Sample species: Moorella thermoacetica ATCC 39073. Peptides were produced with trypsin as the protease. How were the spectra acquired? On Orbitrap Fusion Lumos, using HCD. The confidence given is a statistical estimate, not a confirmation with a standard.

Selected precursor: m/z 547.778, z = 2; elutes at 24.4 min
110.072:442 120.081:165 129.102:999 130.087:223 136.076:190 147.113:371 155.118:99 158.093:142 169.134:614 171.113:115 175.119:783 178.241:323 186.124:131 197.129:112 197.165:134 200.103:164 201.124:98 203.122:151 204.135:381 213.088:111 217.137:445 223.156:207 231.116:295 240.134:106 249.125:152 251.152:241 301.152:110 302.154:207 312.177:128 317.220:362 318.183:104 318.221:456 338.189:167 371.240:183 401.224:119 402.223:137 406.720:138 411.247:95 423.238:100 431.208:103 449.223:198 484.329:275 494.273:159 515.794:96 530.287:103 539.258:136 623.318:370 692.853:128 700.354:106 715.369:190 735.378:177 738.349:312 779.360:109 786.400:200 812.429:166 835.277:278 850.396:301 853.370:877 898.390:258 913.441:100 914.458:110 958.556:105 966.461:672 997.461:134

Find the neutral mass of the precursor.
Using (m/z − 1.00728) × 2, the mass is 1093.541 Da.

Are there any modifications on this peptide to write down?
Modifications to report: none.

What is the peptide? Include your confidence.
KLDDEAFTR [very high]

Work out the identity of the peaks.
120.081 (immonium F), 158.093 (y1-NH3), 175.119 (y1), 301.152 (b5²⁺), 423.238 (y3), 494.273 (y4), 539.258 (precursor-NH3²⁺), 623.318 (y5), 738.349 (y6), 853.370 (y7), 966.461 (y8)